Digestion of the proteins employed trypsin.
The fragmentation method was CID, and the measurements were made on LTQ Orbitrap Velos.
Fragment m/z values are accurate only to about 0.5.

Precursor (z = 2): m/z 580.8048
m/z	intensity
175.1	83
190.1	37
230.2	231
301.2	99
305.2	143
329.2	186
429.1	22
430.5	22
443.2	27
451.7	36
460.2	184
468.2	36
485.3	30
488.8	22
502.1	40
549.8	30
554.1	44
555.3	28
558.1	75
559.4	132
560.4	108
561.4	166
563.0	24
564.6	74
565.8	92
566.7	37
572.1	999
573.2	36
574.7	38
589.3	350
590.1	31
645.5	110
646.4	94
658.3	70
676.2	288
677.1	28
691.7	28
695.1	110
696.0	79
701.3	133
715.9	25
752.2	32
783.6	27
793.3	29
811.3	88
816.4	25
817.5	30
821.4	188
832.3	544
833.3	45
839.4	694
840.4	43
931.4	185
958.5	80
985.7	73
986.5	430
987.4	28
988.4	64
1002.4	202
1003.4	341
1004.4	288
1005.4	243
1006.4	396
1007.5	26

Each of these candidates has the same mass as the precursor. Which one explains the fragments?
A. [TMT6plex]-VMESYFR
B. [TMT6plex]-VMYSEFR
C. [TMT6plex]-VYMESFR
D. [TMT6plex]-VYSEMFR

Best fit: A
Matching b and y ions: 11 for A, 7 for B, 6 for C and 5 for D.

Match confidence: 99%
Peaks accounted for: y1 (175.1) | a1 (301.2) | y2-NH3 (305.2) | b1 (329.2) | b2 (460.2) | y3-NH3 (468.2) | y3 (485.3) | a3 (561.4) | b3 (589.3) | b4-H2O (658.3) | b4 (676.2) | b4 M+1 (677.1) | y5 (701.3) | b5-H2O (821.4) | y6 (832.3) | y6 M+1 (833.3) | b5 (839.4) | b5 M+1 (840.4) | a6 (958.5) | b6 (986.5) | b6 M+1 (987.4)